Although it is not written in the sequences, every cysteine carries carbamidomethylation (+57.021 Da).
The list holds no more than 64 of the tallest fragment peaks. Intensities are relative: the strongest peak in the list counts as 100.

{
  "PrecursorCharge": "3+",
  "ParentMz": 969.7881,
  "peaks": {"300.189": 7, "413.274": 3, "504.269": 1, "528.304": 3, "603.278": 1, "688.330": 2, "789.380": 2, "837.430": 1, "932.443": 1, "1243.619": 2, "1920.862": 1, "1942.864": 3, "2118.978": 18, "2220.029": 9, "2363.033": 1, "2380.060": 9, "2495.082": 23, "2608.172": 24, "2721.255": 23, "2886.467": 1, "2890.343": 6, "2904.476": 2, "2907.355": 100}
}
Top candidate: SVILDCTPTGTHDHYMLEWFLTDR
Est. probability: 90%
Mods: only the fixed ones
Chemical formula: C129H191N33O40S2
Calculated monoisotopic mass: 2906.3368 Da
Mass error: +2.0 ppm
Matched intensity: 94%
Bond coverage: 10 of 23
Source protein: Basal cell adhesion molecule (BCAM, P50895)
Location: 48-71
Precursor neutral mass: 2906.342 Da
Order not fixed by the main ion series: S1-V2, P8-T9, T11-E18, W19-F20, L21-R24
Fragment ions:
- y4, 504.269
- y6, 837.430
- y14^2, 932.443
- y15, 1920.862
- y17, 2118.978
- y18, 2220.029
- y19, 2380.060
- y20, 2495.082
- y21, 2608.172
- y22, 2721.255
- b3, 300.189
- b4, 413.274
- b5, 528.304
- b6, 688.330
- b7, 789.380
- y19-17, 2363.033
- prec, 2907.355

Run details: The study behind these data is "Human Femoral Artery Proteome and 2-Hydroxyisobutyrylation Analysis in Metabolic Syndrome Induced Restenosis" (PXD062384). The sample material stems from Homo sapiens. Protein digestion was performed with trypsin. Mass spectrometer used: timsTOF Pro. Fragment m/z values are singly charged equivalents where a charge could be assigned, and as recorded otherwise.